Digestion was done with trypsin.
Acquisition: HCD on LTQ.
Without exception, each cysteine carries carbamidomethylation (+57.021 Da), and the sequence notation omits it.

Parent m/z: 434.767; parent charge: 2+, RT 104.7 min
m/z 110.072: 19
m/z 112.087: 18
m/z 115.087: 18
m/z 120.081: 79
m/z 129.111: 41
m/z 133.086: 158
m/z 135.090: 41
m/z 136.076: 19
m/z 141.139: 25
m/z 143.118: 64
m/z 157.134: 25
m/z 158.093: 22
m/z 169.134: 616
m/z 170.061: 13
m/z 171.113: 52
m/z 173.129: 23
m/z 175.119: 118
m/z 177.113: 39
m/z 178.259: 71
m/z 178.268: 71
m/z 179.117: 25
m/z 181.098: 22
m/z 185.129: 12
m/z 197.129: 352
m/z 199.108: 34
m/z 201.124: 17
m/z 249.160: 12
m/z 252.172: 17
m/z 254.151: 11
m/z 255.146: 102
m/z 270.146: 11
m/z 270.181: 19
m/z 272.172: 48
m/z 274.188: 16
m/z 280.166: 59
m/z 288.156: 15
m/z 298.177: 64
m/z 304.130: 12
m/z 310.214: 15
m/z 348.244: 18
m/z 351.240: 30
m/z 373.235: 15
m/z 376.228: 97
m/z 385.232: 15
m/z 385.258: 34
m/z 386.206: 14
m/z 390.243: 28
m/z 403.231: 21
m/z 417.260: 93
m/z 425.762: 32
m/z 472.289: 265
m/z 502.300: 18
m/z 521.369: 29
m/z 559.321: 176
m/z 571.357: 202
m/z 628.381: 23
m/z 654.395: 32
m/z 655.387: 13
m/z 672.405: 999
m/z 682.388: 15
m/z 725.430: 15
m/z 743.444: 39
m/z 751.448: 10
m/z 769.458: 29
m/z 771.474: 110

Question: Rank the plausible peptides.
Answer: PVLGVVER
How sure: 99%

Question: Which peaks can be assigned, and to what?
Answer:
* 175.119 = y1 +R
* 403.231 = y3 +VE
* 502.300 = y4 +V
* 559.321 = y5 +G
* 280.166 = y5++
* 672.405 = y6 +L
* 771.474 = y7 +V
* 197.129 = b2 +PV
* 310.214 = b3 +L
* 158.093 = y1-NH3
* 386.206 = y3-NH3
* 654.395 = y6-H2O
* 179.117 = b2-H2O
* 169.134 = a2
* 425.762 = parent-H2O++
* 143.118 = int LG-CO
* 171.113 = int LG
* 270.181 = int VLG
* 112.087 = imm R-NH3

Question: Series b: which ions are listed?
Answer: b2 and b3.

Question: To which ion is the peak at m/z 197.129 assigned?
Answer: m/z 197.129 corresponds to b2, i.e. the first 2 residues (PV), charge 1+.

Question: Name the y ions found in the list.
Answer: y1, y3, y4, y5, y6 and y7.

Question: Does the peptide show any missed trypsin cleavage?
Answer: Missed sites: 0.